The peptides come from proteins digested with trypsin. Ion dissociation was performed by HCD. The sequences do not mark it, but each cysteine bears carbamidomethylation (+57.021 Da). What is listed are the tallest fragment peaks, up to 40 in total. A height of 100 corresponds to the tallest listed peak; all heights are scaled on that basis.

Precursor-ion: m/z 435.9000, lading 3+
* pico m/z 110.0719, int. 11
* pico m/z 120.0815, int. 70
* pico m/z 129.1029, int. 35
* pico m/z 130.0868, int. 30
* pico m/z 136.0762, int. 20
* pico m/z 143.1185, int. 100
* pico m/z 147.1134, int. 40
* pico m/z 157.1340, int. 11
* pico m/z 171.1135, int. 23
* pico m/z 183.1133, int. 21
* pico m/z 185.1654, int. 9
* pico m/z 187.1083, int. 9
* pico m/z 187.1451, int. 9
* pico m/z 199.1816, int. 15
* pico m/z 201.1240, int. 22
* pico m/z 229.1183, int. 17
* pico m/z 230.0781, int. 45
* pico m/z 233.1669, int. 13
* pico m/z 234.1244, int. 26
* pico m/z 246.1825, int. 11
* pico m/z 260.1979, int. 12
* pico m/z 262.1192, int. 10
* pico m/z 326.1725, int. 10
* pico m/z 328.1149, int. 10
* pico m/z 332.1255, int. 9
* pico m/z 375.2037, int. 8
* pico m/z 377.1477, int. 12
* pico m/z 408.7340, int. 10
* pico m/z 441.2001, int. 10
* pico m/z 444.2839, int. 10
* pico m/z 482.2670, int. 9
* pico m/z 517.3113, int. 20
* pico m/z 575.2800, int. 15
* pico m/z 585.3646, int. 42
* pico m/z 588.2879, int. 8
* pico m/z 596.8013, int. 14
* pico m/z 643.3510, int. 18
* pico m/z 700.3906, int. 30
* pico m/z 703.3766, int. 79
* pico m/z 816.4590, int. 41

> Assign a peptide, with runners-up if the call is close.
LDNFLGEVRDK
Confidence in the match: 99%

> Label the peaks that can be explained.
  120.0815 immonium F
  129.1029 y1-H2O
  130.0868 y1-NH3
  147.1134 y1
  201.1240 a2
  229.1183 b2
  375.2037 int NFL
  377.1477 int DNF
  408.7340 y7++
  482.2670 y8++
  517.3113 y4
  588.2879 y10-NH3++
  596.8013 y10++
  703.3766 y6
  816.4590 y7

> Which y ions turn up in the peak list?
y1, y4, y6, y7, y8 and y10.

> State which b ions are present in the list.
b2.